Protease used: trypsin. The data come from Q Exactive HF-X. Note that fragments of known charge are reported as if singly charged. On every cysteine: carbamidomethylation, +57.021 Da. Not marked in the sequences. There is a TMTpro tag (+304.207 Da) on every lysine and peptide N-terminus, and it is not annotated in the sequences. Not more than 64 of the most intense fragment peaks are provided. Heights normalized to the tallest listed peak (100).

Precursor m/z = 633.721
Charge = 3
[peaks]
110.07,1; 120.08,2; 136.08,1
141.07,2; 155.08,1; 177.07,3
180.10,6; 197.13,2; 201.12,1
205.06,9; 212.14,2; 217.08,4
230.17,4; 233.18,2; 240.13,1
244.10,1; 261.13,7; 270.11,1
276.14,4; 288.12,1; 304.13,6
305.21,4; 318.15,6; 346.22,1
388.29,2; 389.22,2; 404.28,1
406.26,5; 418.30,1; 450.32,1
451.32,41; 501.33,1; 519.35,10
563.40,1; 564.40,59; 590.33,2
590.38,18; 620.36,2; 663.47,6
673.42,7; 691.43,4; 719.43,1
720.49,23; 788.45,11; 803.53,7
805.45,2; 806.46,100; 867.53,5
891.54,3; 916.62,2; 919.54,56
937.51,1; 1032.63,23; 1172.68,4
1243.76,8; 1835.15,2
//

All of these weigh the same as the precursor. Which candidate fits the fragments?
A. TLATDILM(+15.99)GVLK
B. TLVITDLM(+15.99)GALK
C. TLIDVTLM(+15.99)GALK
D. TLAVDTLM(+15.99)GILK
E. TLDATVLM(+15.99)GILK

A, namely TLATDILM(+15.99)GVLK.

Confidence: almost certain, 99%
Peak labels: {"177.07": "internal M(+15.99)G-CO", "205.06": "internal M(+15.99)G", "217.08": "internal TD", "261.13": "internal LM(+15.99)", "270.11": "internal ATD-H2O", "288.12": "internal ATD", "304.13": "internal M(+15.99)GV", "305.21": "cleaved tag", "318.15": "internal LM(+15.99)G", "406.26": "b1", "451.32": "y1", "501.33": "b2-H2O", "519.35": "b2", "564.40": "y2", "590.38": "b3", "663.47": "y3", "673.42": "b4-H2O", "691.43": "b4", "720.49": "y4", "788.45": "b5-H2O", "803.53": "y5-CH4SO", "806.46": "b5", "867.53": "y5", "891.54": "a6", "916.62": "y6-CH4SO", "919.54": "b6", "1032.63": "b7", "1172.68": "b9-CH4SO"}